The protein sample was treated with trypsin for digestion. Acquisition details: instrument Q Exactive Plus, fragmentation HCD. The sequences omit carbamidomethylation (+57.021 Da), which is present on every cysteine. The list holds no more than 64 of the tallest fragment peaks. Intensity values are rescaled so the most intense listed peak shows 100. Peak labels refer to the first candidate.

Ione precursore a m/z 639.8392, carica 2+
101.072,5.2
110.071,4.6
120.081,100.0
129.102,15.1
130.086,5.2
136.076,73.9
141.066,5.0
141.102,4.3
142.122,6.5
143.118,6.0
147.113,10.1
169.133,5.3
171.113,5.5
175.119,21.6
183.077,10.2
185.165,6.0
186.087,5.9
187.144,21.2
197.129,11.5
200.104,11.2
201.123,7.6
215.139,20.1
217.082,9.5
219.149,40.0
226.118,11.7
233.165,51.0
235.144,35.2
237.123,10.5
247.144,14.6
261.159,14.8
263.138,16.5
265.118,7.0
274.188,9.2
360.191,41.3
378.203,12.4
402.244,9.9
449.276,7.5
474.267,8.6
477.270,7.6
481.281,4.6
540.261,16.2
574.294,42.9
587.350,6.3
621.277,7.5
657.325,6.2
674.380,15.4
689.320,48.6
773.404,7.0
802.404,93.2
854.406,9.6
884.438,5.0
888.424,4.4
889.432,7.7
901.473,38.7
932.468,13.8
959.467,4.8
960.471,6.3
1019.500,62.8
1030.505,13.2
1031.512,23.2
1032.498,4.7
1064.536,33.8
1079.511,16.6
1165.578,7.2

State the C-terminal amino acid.
That is arginine (R).

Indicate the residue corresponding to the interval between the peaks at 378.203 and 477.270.
Subtraction gives 99.067, which matches the residue mass of valine (V) (99.068).

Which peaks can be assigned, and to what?
m/z 802.404: y7
m/z 136.076: Imm-Y
m/z 689.320: y6
m/z 574.294: y5
m/z 360.191: b3-H2O
m/z 901.473: y8
m/z 235.144: int(YV-CO)
m/z 1064.536: y9
m/z 175.119: y1
m/z 187.144: a2
m/z 215.139: b2
m/z 263.138: int(YV)
m/z 378.203: b3
m/z 197.129: b2-H2O
m/z 237.123: int(TY-CO)
m/z 402.244: y3
m/z 477.270: b4
m/z 449.276: a4
m/z 1165.578: y10
m/z 265.118: int(TY)
m/z 884.438: y8-NH3

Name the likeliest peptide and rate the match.
LTYVLDGDNIR, probability 99%
Likely co-fragmented peptide: FLSEESIAEVR (2+, m/z 640.33): b2 261.159, y2 274.188, y4 474.267, y5 587.350, y6 674.380, y8 932.468, y9 1019.500